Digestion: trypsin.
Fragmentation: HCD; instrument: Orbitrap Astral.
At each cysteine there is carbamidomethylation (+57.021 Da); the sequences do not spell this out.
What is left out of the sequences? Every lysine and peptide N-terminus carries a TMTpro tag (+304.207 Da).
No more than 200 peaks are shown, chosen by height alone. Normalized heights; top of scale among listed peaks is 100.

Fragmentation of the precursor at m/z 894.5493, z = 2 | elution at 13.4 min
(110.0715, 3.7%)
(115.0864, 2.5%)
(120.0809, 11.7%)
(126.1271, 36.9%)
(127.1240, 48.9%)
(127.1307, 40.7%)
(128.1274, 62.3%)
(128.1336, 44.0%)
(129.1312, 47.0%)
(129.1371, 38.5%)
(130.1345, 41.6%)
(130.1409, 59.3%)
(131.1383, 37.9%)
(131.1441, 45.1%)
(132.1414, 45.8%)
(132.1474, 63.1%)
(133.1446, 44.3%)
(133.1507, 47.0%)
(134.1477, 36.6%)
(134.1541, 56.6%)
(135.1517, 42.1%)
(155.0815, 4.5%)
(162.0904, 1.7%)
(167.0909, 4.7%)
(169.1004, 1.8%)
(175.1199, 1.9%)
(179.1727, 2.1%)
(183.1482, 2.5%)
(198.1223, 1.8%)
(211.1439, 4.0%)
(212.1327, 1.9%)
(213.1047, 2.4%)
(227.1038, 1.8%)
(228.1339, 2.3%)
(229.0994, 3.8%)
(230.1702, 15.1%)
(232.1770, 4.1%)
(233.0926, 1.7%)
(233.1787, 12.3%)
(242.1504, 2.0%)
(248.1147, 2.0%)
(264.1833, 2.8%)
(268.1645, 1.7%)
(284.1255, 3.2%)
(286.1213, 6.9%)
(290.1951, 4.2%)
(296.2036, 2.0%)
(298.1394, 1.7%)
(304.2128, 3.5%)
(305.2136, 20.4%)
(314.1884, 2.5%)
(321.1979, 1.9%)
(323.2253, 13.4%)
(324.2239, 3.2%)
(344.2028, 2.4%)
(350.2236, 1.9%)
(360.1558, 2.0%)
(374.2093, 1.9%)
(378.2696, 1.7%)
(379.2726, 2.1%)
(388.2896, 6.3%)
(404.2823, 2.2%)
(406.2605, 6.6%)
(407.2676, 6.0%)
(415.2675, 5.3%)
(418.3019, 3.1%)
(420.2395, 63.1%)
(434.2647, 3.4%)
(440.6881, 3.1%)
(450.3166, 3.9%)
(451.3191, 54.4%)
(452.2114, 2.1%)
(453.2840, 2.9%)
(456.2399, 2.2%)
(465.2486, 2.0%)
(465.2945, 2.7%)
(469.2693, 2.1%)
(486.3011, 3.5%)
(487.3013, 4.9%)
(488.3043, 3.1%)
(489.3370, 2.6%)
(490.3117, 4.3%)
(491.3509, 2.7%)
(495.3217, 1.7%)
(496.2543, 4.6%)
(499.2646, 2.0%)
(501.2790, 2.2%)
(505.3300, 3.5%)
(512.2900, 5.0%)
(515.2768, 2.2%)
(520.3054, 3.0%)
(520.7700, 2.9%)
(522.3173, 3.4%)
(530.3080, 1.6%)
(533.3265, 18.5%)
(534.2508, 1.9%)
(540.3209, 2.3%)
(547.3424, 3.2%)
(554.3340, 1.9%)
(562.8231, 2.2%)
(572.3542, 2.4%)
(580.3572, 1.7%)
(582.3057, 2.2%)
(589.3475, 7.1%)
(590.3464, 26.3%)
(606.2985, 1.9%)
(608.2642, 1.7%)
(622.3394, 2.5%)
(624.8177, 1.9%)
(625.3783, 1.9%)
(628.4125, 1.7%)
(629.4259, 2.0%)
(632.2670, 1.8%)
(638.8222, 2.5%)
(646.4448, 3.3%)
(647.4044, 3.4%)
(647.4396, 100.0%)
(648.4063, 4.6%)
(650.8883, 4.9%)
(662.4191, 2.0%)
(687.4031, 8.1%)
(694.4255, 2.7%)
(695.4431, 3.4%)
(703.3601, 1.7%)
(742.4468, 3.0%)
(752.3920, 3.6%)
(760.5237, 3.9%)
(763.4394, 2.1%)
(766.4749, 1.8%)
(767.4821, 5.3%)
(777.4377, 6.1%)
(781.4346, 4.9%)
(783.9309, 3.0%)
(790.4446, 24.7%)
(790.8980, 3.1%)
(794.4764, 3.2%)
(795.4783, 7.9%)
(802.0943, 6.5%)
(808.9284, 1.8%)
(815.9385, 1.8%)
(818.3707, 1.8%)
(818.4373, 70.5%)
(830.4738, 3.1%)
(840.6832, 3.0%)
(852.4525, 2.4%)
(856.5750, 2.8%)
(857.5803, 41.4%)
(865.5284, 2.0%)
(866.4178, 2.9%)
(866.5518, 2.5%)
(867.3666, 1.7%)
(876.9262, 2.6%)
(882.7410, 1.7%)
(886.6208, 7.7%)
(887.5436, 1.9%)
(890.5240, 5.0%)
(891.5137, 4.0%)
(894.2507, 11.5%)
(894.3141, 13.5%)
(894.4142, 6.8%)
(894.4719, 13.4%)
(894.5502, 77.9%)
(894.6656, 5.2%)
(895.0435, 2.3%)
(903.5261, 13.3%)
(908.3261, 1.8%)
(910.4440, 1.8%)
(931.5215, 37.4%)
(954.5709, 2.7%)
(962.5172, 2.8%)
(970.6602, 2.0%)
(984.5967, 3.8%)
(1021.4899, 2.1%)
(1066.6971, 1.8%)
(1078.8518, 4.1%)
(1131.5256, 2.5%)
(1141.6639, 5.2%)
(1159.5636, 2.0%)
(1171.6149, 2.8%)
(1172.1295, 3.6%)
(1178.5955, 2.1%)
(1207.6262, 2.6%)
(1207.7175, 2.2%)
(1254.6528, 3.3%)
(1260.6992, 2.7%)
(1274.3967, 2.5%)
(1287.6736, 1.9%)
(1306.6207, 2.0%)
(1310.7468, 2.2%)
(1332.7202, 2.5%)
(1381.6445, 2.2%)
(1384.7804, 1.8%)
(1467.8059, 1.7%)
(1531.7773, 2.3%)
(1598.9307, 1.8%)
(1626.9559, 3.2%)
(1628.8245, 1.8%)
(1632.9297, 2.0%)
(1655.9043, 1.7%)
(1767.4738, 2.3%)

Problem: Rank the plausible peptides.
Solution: DLGPMIPLPVK
Assignment confidence: high, 99%

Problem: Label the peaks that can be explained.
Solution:
647.4396  y3
894.5502  precursor++
818.4373  b5
420.2395  b1
132.1474  reporter ion
128.1274  reporter ion
130.1409  reporter ion
134.1541  reporter ion
451.3191  y1
127.1240  reporter ion
129.1312  reporter ion
133.1507  reporter ion
132.1414  reporter ion
131.1441  reporter ion
133.1446  reporter ion
128.1336  reporter ion
135.1517  reporter ion
130.1345  reporter ion
857.5803  y5
127.1307  reporter ion
129.1371  reporter ion
131.1383  reporter ion
931.5215  b6
126.1271  reporter ion
134.1477  reporter ion
590.3464  b3
790.4446  a5
305.2136  whole tag
533.3265  b2
903.5261  a6
687.4031  b4
286.1213  internal-GPM
407.2676  internal-PLPV
1141.6639  b8
155.0815  internal-GP
211.1439  internal-IP
760.5237  y4
229.0994  internal-PM
505.3300  a2
183.1482  internal-IP-CO
970.6602  y6
629.4259  y3-H2O
268.1645  internal-LGP

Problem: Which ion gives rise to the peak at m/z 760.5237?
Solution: At m/z 760.5237 the ion is y4, which denotes the last 4 residues (LPVK), charge 1+.

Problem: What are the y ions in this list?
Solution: y1, y3, y4, y5 and y6.

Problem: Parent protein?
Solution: Microtubule-associated protein 6 (MAP6, Q96JE9), residues 495 to 505.